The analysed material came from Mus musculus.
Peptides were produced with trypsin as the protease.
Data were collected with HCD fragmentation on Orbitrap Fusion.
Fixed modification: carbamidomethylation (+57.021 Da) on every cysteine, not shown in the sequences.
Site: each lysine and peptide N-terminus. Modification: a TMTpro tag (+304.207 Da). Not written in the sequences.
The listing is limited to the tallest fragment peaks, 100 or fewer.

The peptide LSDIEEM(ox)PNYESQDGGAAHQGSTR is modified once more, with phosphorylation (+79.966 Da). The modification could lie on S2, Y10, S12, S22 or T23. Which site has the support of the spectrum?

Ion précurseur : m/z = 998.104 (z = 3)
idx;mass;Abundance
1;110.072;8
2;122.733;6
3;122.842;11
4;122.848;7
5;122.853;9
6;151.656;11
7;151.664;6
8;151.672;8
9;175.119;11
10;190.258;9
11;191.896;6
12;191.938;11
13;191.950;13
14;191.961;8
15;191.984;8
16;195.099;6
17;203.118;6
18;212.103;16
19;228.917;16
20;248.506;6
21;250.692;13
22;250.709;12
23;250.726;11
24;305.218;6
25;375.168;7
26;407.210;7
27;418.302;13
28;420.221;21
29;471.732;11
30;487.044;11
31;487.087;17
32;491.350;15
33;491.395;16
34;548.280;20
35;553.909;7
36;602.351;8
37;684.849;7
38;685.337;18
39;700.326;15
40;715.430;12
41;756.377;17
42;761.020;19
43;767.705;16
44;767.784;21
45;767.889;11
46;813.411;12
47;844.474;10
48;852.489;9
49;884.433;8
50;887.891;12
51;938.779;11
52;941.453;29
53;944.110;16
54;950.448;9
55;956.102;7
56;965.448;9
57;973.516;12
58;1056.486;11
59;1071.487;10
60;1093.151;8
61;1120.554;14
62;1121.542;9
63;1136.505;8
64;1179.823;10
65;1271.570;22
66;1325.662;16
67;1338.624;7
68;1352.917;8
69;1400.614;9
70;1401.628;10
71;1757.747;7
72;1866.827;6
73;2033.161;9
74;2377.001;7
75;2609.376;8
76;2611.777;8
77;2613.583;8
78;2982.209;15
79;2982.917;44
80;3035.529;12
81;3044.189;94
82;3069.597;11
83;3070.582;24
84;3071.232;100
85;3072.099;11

The residue carrying it is S2: LS(ph)DIEEM(ox)PNYESQDGGAAHQGSTR. Checked against b3 at 700.326, b4 at 813.411 and y17++ at 887.891: S2 fits, no fit for Y10. b3 at 700.326, b4 at 813.411 and y13 at 1271.570 can be explained by S2 but not by S12. y4 at 420.221, y10 at 941.453 and y13 at 1271.570: consistent with S2, not with S22.

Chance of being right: 0.99
Explained peaks: y10 = 941.453, y13 = 1271.570, y4 = 420.221, y5 = 548.280, y6 = 685.337, y7 = 756.377, b3 = 700.326, b7-H3PO4 = 1120.554, b1 = 418.302, b4-H3PO4 = 715.430, b4 = 813.411, y17++ = 887.891, b6-H3PO4 = 973.516, y1 = 175.119, y11 = 1056.486, b6 = 1071.487, b5-H3PO4 = 844.474, y14 iso1 = 1401.628, y14 = 1400.614, prec-H3PO4+++ = 965.448, b3-H3PO4 = 602.351, y9 = 884.433, imm(H) = 110.072, y17-NH3 = 1757.747, internal PNY = 375.168